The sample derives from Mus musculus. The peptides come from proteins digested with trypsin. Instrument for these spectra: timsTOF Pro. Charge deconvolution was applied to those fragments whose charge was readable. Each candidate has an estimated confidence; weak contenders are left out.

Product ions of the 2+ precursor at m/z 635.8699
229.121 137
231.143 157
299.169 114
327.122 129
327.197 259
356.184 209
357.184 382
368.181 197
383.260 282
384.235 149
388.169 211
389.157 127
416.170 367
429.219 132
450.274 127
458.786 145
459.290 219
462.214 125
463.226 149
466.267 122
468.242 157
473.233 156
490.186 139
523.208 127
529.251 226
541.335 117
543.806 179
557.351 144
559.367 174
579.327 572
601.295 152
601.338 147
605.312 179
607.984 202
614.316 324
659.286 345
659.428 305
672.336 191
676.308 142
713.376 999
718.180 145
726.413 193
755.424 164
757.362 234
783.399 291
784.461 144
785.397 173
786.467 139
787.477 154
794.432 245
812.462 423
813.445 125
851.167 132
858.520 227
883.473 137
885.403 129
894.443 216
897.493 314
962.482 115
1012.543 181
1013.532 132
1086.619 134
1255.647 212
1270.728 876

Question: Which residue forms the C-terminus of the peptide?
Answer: Lysine, symbol K.

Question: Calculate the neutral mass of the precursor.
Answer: That works out to 1269.725 Da: (m/z − 1.00728) × 2.

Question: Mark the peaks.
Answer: y4 459.29, y7 +EVV 786.47, y10 +GDK 1086.62, y10^2+ 543.81, y11^2+ +A 579.33, b4 357.18, b6 +KE 614.32, b7 +V 713.38, b8 +V 812.46, y5-NH3 541.34, b5-NH3 468.24, b8-H2O 794.43, parent 1270.73

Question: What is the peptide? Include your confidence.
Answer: IAGDKEVVIAQK (firm, 99%)

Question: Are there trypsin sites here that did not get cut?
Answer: 1, namely after K5.